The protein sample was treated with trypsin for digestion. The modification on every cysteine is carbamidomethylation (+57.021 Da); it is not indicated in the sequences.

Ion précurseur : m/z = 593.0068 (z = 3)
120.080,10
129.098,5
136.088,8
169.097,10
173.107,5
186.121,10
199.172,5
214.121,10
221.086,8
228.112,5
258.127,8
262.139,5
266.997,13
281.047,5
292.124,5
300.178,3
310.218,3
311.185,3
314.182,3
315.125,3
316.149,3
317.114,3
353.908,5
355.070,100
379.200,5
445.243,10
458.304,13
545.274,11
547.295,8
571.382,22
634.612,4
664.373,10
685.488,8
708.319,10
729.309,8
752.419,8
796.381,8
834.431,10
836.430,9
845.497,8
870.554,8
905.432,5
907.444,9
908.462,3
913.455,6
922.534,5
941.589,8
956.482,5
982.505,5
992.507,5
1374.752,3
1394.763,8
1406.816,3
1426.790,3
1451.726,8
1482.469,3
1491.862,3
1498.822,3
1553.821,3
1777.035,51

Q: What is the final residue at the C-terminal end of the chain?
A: The residue is arginine (R).

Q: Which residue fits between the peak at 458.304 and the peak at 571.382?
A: A residue mass of 113.084, that of leucine or isoleucine (L/I), matches the observed gap of 113.078.

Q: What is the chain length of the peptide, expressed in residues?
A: The peptide is 15 residues long.

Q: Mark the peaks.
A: 458.304 -> y4, 571.382 -> y5, 870.554 -> y7, 941.589 -> y8, 845.497 -> y14²⁺, 545.274 -> b5, 708.319 -> b6, 836.430 -> b7

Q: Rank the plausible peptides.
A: SRTAEYKAWLLGLLR
How sure: very strong, 99%
Runners-up: -

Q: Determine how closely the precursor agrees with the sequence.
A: The calculated value is m/z 593.0088, and the resulting error is -3.4 ppm.

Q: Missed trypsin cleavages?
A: 2 left uncut: after R2 and K7.